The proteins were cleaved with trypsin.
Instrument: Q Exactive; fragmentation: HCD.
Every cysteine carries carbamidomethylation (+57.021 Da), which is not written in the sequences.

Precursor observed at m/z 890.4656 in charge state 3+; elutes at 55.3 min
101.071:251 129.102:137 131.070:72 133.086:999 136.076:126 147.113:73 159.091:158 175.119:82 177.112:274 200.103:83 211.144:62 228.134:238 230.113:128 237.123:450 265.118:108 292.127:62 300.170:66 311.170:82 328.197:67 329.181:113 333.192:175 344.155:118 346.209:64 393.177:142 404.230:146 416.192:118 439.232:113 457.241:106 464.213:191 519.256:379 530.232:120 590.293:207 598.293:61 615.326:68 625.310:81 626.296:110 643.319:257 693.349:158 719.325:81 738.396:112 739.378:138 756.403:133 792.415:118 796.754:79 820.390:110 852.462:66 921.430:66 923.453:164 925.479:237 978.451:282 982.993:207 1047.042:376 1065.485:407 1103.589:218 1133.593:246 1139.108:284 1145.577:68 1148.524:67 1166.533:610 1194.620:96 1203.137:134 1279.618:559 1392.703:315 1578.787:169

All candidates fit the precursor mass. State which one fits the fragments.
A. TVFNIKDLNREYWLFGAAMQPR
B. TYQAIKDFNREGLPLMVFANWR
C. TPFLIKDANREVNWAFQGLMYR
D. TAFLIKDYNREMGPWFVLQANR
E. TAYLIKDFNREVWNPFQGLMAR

Select B (TYQAIKDFNREGLPLMVFANWR). Series b and y, matched ions: 1 for A, 14 for B, 2 for C, 1 for D and 1 for E.

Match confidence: fairly high, 90%
What each peak is:
101.071: immonium Q
136.076: immonium Y
159.091: immonium W
175.119: y1+
237.123: a2+
265.118: b2+
393.177: b3+
464.213: b4+
615.326: y10-NH3++
693.349: y5+
792.415: y6+
923.453: y7+
925.479: y15++
982.993: y16++
1047.042: y17++
1103.589: y18++
1133.593: y9+
1139.108: y19++
1194.620: y20-NH3++
1203.137: y20++